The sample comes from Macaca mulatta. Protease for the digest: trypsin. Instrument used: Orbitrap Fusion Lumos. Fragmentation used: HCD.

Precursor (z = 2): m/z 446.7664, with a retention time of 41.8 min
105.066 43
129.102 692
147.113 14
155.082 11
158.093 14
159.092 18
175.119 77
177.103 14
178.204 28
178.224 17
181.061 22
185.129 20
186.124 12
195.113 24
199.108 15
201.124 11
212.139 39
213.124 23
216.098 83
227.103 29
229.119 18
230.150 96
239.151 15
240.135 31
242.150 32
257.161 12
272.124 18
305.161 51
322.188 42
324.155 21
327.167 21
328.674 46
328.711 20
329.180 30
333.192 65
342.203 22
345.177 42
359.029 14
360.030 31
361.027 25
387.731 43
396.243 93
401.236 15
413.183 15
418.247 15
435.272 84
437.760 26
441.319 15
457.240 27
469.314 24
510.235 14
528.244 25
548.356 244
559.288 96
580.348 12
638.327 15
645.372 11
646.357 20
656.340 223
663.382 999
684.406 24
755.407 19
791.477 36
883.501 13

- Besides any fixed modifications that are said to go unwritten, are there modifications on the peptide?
  No, nothing to report.

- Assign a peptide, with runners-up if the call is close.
  TKDLLFR (secure, 99%)

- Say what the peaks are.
  158.093 y1-NH3
175.119 y1
201.124 internal-DL-CO
212.139 b2-H2O
213.124 b2-NH3
229.119 internal-DL
230.150 b2
305.161 y2-NH3
322.188 y2
327.167 b3-H2O
342.203 internal-DLL
345.177 b3
387.731 y6-NH3^2
396.243 y6^2
418.247 y3-NH3
435.272 y3
437.760 p-H2O^2
548.356 y4
645.372 y5-H2O
646.357 y5-NH3
663.382 y5
791.477 y6
Further peaks fit a co-eluting peptide: SQLQKVPPEWK/3 at m/z 447.25, with y1 147.113, b2 216.098, b3 329.180, y2 333.192, b4 457.240, y4 559.288, y5 656.340, b6 684.406, y6 755.407, y7 883.501